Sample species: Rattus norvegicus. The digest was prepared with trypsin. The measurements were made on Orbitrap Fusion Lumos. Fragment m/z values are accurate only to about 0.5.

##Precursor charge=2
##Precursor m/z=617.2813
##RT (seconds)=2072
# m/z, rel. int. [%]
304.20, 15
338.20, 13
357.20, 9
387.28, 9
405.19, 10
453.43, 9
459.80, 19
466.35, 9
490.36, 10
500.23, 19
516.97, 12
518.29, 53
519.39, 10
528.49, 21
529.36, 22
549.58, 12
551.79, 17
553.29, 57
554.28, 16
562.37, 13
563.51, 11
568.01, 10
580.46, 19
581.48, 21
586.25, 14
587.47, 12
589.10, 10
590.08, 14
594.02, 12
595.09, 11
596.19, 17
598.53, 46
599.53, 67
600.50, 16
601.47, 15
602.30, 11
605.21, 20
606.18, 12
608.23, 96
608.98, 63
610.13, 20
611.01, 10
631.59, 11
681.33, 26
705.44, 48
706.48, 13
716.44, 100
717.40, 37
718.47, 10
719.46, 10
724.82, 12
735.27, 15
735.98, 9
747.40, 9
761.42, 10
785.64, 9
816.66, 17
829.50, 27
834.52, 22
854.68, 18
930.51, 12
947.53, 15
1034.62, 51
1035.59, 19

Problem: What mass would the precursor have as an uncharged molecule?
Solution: Mass (neutral) 1232.548 Da, computed as (m/z − 1.00728) × 2.

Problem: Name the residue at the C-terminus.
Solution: Arginine, written R.

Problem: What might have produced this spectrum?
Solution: {"MGDTLYSQYR": 0.99}

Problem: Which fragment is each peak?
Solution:
338.20	y2
466.35	y3
553.29	y4
716.44	y5
829.50	y6
930.51	y7
551.79	y9++
304.20	b3
405.19	b4
518.29	b5
681.33	b6
387.28	b4-H2O
500.23	b5-H2O
608.23	precursor-H2O++
519.39	b5 isotope
554.28	y4 isotope
717.40	y5 isotope

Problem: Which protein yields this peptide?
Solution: Embigin (Emb, O88775), residues 121 to 130.